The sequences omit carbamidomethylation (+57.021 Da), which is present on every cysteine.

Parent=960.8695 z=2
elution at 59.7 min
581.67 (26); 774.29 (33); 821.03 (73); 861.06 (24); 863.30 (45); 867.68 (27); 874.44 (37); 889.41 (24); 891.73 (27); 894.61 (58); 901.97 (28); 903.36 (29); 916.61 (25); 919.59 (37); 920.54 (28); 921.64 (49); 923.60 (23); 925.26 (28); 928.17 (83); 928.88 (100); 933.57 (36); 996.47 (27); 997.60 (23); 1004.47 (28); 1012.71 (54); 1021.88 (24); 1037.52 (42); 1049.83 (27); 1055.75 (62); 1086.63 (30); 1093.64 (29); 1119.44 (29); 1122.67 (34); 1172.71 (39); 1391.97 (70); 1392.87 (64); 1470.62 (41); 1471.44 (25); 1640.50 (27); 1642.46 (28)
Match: KEEEEEDDDM(ox)GFGLFD (strong)
Elemental formula: C80H113N17O36S
Mass error: -0.5 ppm
Cleavages seen: 7 of 15
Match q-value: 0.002
Measured neutral mass: 1919.724 Da
Order taken from the database: K1-E6, M10-F12, G13-L14
What each peak is: 774.29 (b6), 889.41 (b7), 1004.47 (b8), 1119.44 (b9), 1470.62 (b12), 1640.50 (b14), 821.03 (b14++), 894.61 (b15++), 1471.44 (b12 iso1)

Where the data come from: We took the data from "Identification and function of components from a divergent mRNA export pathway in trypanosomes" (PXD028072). organism=Trypanosoma cruzi Dm28c. Sample details: strain: Dm28c; treatment: pull-down bait TcSub2. The peptides result from digestion with trypsin. The experiment used LTQ Orbitrap XL ETD as its mass spectrometer. Fragments were measured at unit resolution, so match them within 0.5 m/z.